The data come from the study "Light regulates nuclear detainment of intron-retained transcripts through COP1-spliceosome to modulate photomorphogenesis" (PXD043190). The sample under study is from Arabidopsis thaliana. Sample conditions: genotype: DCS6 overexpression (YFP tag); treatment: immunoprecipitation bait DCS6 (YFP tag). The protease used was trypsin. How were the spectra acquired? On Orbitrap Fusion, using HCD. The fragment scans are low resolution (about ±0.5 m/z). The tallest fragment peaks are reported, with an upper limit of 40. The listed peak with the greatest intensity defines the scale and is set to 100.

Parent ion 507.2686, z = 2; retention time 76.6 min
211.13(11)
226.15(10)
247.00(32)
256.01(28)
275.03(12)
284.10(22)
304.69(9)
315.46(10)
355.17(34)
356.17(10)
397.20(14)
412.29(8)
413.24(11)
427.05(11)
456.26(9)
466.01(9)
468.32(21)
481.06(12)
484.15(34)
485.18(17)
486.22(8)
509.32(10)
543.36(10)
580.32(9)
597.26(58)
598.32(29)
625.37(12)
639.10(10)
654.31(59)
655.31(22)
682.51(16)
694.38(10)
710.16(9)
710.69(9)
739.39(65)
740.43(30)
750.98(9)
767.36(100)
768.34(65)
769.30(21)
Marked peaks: 247.00 (y2), 211.13 (b2), 397.20 (b3), 468.32 (b4), 597.26 (b5), 767.36 (b7), 598.32 (b5 13C), 768.34 (b7 13C)
Match: LPWAELGID (confidence 98%)
Formula: C48H72N10O14
Share of listed intensity explained: 37%
Termini: one end was not made by the enzyme